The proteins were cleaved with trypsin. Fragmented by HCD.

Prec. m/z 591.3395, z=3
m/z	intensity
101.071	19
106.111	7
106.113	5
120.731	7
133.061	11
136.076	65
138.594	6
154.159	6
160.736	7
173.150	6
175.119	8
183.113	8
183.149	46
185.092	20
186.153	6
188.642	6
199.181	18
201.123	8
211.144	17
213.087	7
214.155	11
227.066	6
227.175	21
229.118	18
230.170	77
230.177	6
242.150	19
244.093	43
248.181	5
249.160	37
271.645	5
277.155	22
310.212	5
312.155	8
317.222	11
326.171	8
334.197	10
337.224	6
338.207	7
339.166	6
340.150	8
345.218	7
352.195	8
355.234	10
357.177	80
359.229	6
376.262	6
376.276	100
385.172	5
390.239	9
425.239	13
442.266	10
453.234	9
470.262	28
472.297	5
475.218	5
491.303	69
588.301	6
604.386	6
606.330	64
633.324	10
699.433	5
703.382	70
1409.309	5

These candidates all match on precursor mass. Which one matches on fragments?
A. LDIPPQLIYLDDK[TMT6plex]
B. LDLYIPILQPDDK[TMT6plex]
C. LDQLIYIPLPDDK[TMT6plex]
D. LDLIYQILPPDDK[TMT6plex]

LDQLIYIPLPDDK[TMT6plex], option C. Match counts for b and y ions: 5 for A, 7 for B, 9 for C and 7 for D.

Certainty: 99%
Peaks accounted for: y1 at 376.276, b3 at 357.177, whole tag at 230.170, y4 at 703.382, y2 at 491.303, imm. Y at 136.076, y3 at 606.330, int IP-CO at 183.149, int DQ at 244.093, int IY-CO at 249.160, b4 at 470.262, int IY at 277.155, int LI at 227.175, int PD-CO at 185.092, imm. Q at 101.071, int QL at 242.150, int LI-CO at 199.181, b2 at 229.118, int IP at 211.144, int QL-CO at 214.155, int QLI at 355.234, a4 at 442.266, b4-NH3 at 453.234, int LIY at 390.239, y4++ at 352.195, a2 at 201.123, int LPD at 326.171, b3-NH3 at 340.150, int PD at 213.087, b3-H2O at 339.166, y1++ at 188.642